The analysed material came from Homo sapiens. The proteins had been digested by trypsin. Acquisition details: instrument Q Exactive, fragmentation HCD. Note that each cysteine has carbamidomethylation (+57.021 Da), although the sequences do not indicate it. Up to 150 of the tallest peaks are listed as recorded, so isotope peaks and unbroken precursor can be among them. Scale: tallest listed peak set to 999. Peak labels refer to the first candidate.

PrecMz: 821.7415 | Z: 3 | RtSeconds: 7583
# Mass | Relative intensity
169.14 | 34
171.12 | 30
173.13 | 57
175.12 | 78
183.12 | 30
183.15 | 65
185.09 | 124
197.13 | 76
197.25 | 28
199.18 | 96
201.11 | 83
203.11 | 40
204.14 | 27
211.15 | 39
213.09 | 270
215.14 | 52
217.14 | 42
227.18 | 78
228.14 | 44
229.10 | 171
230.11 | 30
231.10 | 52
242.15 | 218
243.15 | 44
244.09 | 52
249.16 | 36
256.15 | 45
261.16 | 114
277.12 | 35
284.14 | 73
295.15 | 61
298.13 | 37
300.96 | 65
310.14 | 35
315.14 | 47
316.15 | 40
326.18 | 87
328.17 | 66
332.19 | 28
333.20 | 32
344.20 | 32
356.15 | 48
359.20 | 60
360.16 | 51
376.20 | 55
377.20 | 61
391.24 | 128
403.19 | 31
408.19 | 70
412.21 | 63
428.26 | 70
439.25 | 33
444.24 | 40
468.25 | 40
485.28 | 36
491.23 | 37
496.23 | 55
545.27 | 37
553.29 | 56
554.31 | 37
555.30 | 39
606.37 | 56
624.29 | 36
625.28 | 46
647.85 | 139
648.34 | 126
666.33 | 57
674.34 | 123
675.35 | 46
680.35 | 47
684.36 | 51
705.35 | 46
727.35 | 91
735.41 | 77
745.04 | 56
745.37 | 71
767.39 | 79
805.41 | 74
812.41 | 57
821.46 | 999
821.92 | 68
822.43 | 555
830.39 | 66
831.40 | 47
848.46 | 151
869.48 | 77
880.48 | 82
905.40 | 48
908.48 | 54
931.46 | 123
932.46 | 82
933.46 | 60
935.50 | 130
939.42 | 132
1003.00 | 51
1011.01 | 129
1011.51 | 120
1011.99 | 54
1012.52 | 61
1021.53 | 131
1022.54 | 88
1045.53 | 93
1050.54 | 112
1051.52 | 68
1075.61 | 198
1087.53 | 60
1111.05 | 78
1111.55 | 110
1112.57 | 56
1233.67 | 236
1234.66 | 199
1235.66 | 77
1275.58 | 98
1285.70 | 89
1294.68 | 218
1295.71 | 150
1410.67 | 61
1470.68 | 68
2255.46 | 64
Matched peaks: 203.11 (a2), 213.09 (b2-18), 231.10 (b2), 310.14 (b3-18), 359.20 (y6-18^2), 391.24 (y3), 606.37 (y5), 647.85 (y11^2), 648.34 (y11^2+i), 705.35 (y12^2), 735.41 (y6), 745.04 (y19^3), 745.37 (y19^3+i), 805.41 (y14^2), 935.50 (y8), 1011.01 (y17^2), 1011.51 (y17^2+i), 1050.54 (y9), 1294.68 (y11)
Best candidate: ETPDPWQSLDPFDSLESKPFK 90%
Modifications: none; Precursor mass error: +15.6 ppm; Intensity explained: 19%; Bond coverage: 10 of 20; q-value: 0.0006; From protein: Condensin-2 complex subunit H2 (NCAPH2, Q6IBW4); Protein positions: 312-332; Species: Homo sapiens; Order not shown by the fragments: E1-T2, P3-D4, P5-Q7, S8-L9, P11-F12, S14-L15, S17-K18, P19-K21